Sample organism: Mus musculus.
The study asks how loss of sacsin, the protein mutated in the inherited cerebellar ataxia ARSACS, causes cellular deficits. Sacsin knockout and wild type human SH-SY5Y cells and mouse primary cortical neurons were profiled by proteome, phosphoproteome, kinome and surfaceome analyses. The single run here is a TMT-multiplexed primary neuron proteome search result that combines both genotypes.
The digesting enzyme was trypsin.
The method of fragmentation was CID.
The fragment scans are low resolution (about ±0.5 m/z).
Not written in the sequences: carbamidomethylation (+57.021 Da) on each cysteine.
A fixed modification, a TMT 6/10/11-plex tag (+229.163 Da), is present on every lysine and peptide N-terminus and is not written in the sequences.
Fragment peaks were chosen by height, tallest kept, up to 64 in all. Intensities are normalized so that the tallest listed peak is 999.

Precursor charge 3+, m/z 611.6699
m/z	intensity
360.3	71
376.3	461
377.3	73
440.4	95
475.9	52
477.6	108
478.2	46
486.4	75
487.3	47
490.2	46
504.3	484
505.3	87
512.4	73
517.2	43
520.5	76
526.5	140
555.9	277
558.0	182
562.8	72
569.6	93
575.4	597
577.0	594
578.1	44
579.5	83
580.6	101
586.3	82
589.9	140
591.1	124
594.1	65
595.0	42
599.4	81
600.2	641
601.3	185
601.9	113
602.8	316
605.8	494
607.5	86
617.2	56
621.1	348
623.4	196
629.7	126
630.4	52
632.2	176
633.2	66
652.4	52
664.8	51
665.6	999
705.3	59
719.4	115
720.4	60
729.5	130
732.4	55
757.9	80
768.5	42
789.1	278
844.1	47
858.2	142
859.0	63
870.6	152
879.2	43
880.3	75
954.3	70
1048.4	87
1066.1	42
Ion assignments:
- 360.3: y5^2+
- 376.3: y1
- 377.3: y1 13C
- 440.4: y6^2+
- 475.9: y7^2+
- 477.6: b8^2+
- 486.4: y2-H2O
- 504.3: y2
- 505.3: y2 13C
- 558.0: b9^2+
- 575.4: y3
- 600.2: b4
- 605.8: precursor-H2O^3+
- 617.2: y10^2+
- 621.1: b11-H2O^2+
- 629.7: b11^2+
- 632.2: y4
- 633.2: y4 13C
- 665.6: b12^2+
- 719.4: y5
- 729.5: b13^2+
- 768.5: b6
Peptide candidates:
1) LSAVPADACSGAQK, probability 0.99
Modified residues: only the fixed ones; Elemental formula: C72[13C]8H135N19[15N]2O25S; Monoisotopic mass: 1831.9868 Da; Error: +0.6 ppm; Matched intensity: 55%; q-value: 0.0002; Neutral mass: 1831.988 Da; Cleavage: one end was not made by the enzyme; Stretches of unproven order: L1-V4, P5-A6